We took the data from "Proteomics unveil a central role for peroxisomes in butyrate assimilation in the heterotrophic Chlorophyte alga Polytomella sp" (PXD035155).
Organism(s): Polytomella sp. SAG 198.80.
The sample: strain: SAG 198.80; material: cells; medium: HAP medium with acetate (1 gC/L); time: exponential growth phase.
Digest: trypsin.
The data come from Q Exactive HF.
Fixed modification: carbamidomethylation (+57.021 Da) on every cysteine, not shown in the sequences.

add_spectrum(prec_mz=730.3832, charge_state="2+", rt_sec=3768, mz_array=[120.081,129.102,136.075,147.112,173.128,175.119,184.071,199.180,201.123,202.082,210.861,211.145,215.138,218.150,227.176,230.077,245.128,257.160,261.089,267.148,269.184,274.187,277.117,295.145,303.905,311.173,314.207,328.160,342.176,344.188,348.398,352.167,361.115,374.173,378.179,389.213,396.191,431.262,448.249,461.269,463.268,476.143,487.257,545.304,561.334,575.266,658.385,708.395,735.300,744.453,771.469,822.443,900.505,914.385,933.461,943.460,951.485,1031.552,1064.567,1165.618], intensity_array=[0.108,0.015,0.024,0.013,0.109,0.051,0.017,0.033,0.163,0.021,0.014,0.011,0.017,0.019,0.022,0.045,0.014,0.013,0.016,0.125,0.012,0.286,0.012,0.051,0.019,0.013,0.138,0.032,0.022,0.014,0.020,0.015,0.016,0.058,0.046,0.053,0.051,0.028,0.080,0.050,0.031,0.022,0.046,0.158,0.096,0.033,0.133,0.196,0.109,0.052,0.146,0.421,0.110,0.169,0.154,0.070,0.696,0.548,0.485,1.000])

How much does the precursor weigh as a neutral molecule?
From (m/z − 1.00728) × 2 we get 1458.752 Da.

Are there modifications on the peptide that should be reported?
No.

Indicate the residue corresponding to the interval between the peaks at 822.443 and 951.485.
The spacing of 129.042 matches glutamate (E), whose residue mass is 129.043.

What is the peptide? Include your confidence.
1) FFTLENFLSSVR (prob. 99%)

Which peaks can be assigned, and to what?
y1: 175.119
y2: 274.187
y4: 448.249
y5: 561.334
y6: 708.395
y7: 822.443
y8: 951.485
y9: 1064.567
y10: 1165.618
b2: 295.145
b3: 396.191
y2-NH3: 257.160
y3-NH3: 344.188
b3-H2O: 378.179
a2: 267.148
int. LS-CO: 173.128
int. LS: 201.123
int. TL: 215.138
immonium F: 120.081

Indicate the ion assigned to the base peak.
m/z 1165.618 is labelled y10, which refers to the last 10 residues (TLENFLSSVR), charge 1+.